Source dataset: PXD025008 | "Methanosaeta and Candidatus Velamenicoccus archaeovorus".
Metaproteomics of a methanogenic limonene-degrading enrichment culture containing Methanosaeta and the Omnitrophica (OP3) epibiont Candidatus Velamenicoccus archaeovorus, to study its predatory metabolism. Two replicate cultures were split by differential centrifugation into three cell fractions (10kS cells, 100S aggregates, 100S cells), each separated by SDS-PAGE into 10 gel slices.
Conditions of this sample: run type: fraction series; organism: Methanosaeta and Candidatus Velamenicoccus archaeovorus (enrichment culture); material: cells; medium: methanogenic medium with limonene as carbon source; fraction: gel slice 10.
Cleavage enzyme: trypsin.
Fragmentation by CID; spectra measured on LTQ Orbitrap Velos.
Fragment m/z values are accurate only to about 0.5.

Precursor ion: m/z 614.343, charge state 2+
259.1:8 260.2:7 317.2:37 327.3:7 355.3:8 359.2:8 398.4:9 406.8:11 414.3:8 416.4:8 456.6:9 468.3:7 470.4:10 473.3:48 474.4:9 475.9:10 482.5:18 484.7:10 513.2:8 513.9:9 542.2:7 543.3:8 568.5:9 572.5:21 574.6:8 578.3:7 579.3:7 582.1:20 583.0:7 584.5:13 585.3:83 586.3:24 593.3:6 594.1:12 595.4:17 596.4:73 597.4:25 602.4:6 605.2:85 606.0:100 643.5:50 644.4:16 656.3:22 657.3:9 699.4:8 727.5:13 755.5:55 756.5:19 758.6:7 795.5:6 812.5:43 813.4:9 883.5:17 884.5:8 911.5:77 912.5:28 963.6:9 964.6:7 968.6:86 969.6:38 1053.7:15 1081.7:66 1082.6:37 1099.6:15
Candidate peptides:
1) RGQQDAVGVGLK: 99%
Chemical formula: C51H90N18O17 | Monoisotopic mass: 1226.6731 Da | Explained intensity: 65% | Backbone bonds with an ion: 8 of 11
Annotation: 317.2 -> y3, 406.8 -> b8++, 416.4 -> y4, 470.4 -> b4, 473.3 -> y5, 474.4 -> y5 M+1, 572.5 -> y6, 585.3 -> b5, 586.3 -> b5 M+1, 605.2 -> prec-H2O++, 643.5 -> y7, 644.4 -> y7 M+1, 656.3 -> b6, 657.3 -> b6 M+1, 755.5 -> b7, 756.5 -> b7 M+1, 758.6 -> y8, 795.5 -> b8-NH3, 812.5 -> b8, 813.4 -> b8 M+1, 883.5 -> a9, 911.5 -> b9, 912.5 -> b9 M+1, 968.6 -> b10, 969.6 -> b10 M+1, 1053.7 -> y11-H2O or a11, 1081.7 -> b11, 1082.6 -> b11 M+1